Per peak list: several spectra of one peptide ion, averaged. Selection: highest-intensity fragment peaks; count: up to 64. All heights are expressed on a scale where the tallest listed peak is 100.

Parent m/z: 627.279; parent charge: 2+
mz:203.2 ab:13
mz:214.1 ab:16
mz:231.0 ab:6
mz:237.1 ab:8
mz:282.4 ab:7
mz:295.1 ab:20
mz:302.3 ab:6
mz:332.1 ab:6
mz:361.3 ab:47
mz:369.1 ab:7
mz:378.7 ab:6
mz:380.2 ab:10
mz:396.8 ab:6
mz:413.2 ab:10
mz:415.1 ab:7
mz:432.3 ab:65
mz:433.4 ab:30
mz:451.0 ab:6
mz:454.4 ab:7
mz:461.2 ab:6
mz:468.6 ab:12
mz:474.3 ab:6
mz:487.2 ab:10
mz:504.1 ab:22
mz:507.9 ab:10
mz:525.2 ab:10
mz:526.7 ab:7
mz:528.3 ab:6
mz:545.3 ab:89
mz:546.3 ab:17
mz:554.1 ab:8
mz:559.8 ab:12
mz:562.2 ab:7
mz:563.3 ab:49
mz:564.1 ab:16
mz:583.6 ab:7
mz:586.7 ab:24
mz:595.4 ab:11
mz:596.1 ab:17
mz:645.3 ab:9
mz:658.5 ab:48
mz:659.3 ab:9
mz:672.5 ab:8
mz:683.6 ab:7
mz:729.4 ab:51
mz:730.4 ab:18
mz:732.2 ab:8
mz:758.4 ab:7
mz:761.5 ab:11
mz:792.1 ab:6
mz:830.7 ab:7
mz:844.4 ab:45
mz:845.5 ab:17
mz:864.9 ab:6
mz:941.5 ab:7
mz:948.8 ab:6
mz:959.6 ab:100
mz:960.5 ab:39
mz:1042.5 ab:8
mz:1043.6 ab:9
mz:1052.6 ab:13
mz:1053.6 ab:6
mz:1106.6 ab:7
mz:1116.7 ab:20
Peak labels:
- b2, 295.1
- y3, 361.3
- y4, 432.3
- b4, 525.2
- y5-NH3, 528.3
- y5, 545.3
- y5 iso1, 546.3
- y10++, 554.1
- b5, 596.1
- y6, 658.5
- y7, 729.4
- y7 iso1, 730.4
- y8, 844.4
- y8 iso1, 845.5
- y9-H2O, 941.5
- y9, 959.6
- y9 iso1, 960.5
- y10, 1106.6
Matches: {"M[Oxidation]M[Oxidation]DDALLAGER": 0.99}
Calculated mass: 1252.5428 Da; Bond coverage: 8 of 10; Source protein: Glutamate/aspartate import solute-binding protein (gltI, P37902); Location: 203-213; Species: Escherichia coli; Order not shown by the fragments: G9-R11

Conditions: Sample organism: Escherichia coli. Fragmentation was done with HCD. Fragments were measured at unit resolution, so match them within 0.5 m/z.